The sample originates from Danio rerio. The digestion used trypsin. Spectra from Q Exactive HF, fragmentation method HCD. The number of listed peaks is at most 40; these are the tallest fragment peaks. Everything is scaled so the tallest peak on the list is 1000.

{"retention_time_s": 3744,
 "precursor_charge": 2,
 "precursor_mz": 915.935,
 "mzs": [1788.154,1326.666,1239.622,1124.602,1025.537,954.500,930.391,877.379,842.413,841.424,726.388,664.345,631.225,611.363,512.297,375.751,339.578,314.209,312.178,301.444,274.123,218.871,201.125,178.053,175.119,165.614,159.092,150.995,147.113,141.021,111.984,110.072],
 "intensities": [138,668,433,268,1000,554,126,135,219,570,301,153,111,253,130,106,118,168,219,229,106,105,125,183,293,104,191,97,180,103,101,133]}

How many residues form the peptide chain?
17 residues in total.

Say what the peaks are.
110.072 -> imm. H; 159.092 -> imm. W; 175.119 -> y1; 201.125 -> int SL; 312.178 -> y2; 512.297 -> y4; 611.363 -> y5; 726.388 -> y6; 841.424 -> y7; 877.379 -> b9; 954.500 -> y8; 1025.537 -> y9; 1124.602 -> y10; 1239.622 -> y11; 1326.666 -> y12

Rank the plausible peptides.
{"GSSSWSDVAIDDVSLHR": 0.99}

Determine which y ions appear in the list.
y1, y2, y4, y5, y6, y7, y8, y9, y10, y11 and y12.